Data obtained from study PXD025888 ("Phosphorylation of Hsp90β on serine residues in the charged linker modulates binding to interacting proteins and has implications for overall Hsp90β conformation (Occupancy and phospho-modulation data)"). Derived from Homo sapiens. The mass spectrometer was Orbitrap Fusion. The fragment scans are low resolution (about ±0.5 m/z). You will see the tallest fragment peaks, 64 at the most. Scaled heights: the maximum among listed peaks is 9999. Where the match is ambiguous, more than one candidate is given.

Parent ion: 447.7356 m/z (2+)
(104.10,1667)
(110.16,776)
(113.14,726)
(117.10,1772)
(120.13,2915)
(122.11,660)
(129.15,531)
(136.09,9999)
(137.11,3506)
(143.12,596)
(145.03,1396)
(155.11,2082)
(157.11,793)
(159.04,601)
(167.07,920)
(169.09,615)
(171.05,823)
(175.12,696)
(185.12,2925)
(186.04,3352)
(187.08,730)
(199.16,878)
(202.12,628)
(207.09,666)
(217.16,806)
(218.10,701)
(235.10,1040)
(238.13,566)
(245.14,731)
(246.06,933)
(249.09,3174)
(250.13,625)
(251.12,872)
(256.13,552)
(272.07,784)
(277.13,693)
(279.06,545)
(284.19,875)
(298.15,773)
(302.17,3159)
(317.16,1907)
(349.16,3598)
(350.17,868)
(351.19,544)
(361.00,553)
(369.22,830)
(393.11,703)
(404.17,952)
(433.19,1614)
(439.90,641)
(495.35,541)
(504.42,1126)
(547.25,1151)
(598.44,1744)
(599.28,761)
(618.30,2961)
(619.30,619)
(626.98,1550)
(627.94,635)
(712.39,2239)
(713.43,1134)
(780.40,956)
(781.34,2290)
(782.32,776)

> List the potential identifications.
- IYANMFK(+8) | 99%

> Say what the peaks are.
155.11 is y(1), 302.17 is y(2), 433.19 is y(3), 547.25 is y(4), 618.30 is y(5), 781.34 is y(6), 277.13 is b(2), 284.19 is y(2)-H2O, 249.09 is a(2), 104.10 is imm(M), 120.13 is imm(F), 136.09 is imm(Y), 619.30 is y(5) 13C, 782.32 is y(6) 13C

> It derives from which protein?
Peptidyl-prolyl cis-trans isomerase FKBP5 (FKBP5, Q13451), residues 408 to 414.

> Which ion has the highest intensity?
mz=136.09; ion=imm(Y); description=the immonium ion of tyrosine

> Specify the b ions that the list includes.
b2.

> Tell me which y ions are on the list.
y1, y2, y3, y4, y5 and y6.